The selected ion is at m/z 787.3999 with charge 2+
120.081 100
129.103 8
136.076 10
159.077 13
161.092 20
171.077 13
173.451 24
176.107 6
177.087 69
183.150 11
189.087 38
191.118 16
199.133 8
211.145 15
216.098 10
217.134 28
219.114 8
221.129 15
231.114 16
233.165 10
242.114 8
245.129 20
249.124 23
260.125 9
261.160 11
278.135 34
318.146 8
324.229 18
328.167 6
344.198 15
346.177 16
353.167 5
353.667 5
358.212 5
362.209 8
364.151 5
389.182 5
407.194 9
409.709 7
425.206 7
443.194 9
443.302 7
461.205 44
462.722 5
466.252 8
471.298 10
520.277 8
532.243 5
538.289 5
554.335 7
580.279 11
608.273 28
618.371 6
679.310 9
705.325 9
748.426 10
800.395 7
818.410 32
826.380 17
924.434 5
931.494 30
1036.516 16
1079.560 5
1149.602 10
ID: FAPFTDFPILFTSA
Conf.: 99%
Competing matches: none found
Mods: none | Calculated monoisotopic mass: 1572.7864 Da | Matched intensity: 52% | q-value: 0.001 | Peptide ends: one end was not made by the enzyme | Residues whose order the peaks leave open: F1-A2, P3-D6, P8-I9, S13-A14
Fragment ions: 120.081 imm(F) | 177.087 y2 | 461.205 int(PFTD) | 278.135 y3 | 608.273 int(PFTDF) | 324.229 int(PIL) | 826.380 b7 | 191.118 a2 | 346.177 int(PFT) | 1036.516 b9 | 344.198 int(LFT-18) | 159.077 y2-18 | 471.298 int(FPIL) | 1149.602 b10 | 748.426 y7 | 679.310 b6 | 407.194 y4-18 | 705.325 int(PFTDFP) | 260.125 y3-18 | 219.114 b2 | 362.209 int(LFT) | 520.277 y5-18 | 425.206 y4 | 328.167 int(PFT-18) | 538.289 y5 | 364.151 int(FTD) | 358.212 int(FPI)

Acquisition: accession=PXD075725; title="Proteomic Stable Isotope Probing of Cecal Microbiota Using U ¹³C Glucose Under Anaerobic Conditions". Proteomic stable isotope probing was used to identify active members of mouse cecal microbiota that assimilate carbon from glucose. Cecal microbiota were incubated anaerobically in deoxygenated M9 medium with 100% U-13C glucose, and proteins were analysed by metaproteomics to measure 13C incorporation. Sample details: organism: mouse cecal microbiota; treatment: 100% U-13C glucose labelling; medium: deoxygenated M9 medium with 0.3 g/L sodium thioglycolate; setting: anaerobic incubation. Peptides were produced with trypsin as the protease. Tandem mass spectra were obtained on Orbitrap Fusion Lumos by means of HCD fragmentation.